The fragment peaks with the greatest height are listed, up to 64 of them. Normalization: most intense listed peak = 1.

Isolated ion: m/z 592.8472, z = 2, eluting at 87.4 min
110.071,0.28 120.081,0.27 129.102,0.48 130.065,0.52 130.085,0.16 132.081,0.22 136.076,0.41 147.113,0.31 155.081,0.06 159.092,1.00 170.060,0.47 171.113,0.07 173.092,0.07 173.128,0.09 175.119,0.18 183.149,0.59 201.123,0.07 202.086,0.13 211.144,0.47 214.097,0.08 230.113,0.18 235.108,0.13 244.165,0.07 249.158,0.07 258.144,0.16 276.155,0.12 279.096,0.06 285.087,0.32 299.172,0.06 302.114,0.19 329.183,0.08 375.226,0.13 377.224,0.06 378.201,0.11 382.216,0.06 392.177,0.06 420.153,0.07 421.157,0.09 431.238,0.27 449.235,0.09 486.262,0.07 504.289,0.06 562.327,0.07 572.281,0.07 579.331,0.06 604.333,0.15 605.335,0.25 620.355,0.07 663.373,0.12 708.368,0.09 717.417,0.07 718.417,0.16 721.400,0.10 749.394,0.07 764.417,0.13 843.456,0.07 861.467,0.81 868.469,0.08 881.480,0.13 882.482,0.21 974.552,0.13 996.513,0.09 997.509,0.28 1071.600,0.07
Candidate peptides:
1) IPLPTTLASGSK (99%)
Modifications: none | Formula: C53H93N13O17 | Mass error: -1.2 ppm | Share of listed intensity explained: 34% | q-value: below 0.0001 | Protein: Transmembrane protein 131 (Tmem131, O70472) | Organism: Mus musculus | Measured neutral mass: 1183.680 Da
Fragment annotation:
ion	m/z
y1	147.11
y4	378.20
y5	449.24
y6	562.33
y7	663.37
y8	764.42
y9	861.47
y9++	431.24
y10	974.55
y11	1071.60
b2	211.14
y1-H2O	129.10
y1-NH3	130.09
y9-H2O	843.46
a2	183.15
internal-LASG	329.18
Likely interfering peptide: TSEFTAAFVGR [z=2] - y1 175.12, y6 620.36, y7 721.40, y8 868.47, y9 997.51

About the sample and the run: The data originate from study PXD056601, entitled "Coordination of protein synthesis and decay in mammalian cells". The sample originates from Mus musculus. The proteins were cleaved with trypsin. MS/MS on Orbitrap Exploris 480, fragmentation by HCD.